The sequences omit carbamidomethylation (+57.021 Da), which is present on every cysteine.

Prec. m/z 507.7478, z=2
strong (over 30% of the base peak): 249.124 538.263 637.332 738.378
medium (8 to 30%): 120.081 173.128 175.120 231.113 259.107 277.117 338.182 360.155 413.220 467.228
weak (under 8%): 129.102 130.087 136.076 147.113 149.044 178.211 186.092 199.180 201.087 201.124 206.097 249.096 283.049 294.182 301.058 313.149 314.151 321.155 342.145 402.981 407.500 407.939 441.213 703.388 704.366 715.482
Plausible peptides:
* EFTVAEYR (secure, 99%)
Formula: C46H67N11O15
Theoretical neutral mass: 1013.4818 Da
Matched intensity: 79%
Cleavages seen: 6 of 7
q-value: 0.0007
Protein match: Uncharacterized protein KIAA2013 homolog (LOC113502841, A0A7E5WJR9)
Residues: 150-157
Protein's organism: Trichoplusia ni
Neutral mass: 1013.481 Da
Fragment matches: y4 (538.263); y6 (738.378); y5 (637.332); a2 (249.124); y2 (338.182); b3-H2O (360.155); imm(F) (120.081); y3 (467.228); internal TV-CO (173.128); b2 (277.117); b2-H2O (259.107); y1 (175.120); y2-NH3 (321.155); imm(Y) (136.076); internal TV (201.124); internal AE (201.087)

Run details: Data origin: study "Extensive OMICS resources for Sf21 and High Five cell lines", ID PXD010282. Species in the dataset: Spodoptera frugiperda and Trichoplusia ni. Proteolysis: trypsin. Note that fragments of known charge are reported as if singly charged.